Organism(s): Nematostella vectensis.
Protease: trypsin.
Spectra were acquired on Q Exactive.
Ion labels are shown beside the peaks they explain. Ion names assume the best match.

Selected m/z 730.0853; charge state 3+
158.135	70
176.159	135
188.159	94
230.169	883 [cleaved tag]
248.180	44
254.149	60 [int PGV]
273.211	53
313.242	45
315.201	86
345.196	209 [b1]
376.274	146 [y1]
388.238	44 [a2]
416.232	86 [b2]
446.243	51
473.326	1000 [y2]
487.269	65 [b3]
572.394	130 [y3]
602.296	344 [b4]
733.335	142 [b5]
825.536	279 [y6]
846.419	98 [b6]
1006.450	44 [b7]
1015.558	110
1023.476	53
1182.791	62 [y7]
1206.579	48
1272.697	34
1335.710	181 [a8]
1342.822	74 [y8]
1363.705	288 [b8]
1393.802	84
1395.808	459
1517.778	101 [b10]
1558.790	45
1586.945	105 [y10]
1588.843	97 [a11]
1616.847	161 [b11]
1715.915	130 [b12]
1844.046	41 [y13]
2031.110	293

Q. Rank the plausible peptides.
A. {"[+229.1629]-DAADMIC[+57.0215]K[+229.1629]PGVVPK[+229.1629]": "high, 99%"}